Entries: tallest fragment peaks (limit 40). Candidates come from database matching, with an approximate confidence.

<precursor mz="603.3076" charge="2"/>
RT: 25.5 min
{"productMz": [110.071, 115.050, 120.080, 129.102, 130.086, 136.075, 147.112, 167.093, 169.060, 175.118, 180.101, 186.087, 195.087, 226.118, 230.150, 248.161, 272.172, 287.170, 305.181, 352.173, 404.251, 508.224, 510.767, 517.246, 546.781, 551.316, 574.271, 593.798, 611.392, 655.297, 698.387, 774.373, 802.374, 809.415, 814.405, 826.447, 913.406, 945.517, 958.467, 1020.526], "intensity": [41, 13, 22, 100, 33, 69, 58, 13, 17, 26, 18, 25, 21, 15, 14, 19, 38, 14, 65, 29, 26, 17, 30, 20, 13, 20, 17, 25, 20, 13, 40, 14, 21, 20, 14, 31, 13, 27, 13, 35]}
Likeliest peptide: GQGHQFFVGTK [99%]
Modified residues: none
Intensity explained: 67%
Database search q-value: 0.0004
Residues whose order the peaks leave open: G1-Q2, G3-H4
Annotated peaks:
147.112	y1 +K
248.161	y2 +T
305.181	y3 +G
404.251	y4 +V
551.316	y5 +F
698.387	y6 +F
826.447	y7 +Q
1020.526	y9 +GH
510.767	y9^2
186.087	b2 +GQ
508.224	b5 +GHQ
655.297	b6 +F
802.374	b7 +F
958.467	b9 +VG
129.102	y1-H2O
130.086	y1-NH3
230.150	y2-H2O
287.170	y3-H2O
809.415	y7-NH3
169.060	b2-NH3
774.373	a7
167.093	internal-GH-CO
195.087	internal-GH
110.071	immonium H
120.080	immonium F

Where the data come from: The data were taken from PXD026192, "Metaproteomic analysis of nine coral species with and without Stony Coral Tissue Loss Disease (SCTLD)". Conditions of this sample: organism: Dichocoenia stokesii; material: coral nubbin (tissue with skeleton). The digest was prepared with trypsin. Mass spectrometer used: Orbitrap Fusion Lumos.